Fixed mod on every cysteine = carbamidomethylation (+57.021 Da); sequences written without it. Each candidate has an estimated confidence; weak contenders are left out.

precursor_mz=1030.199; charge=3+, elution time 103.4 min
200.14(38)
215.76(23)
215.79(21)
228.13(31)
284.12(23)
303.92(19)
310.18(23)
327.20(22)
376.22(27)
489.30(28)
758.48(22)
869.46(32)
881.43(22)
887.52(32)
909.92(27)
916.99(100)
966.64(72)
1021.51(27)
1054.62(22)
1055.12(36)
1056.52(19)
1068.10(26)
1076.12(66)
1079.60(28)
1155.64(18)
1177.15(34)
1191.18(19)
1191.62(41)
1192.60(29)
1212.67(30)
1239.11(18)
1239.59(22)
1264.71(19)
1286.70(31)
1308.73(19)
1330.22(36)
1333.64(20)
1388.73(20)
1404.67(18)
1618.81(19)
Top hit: no peptide assigned
Observed mass: 3087.575 Da

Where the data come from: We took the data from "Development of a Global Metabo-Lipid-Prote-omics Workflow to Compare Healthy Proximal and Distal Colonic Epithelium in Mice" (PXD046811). This one is from Mus musculus. Sample details: genotype: wild type; health: healthy. The proteins underwent trypsin digestion. Recorded with HCD fragmentation (instrument: Q Exactive HF-X).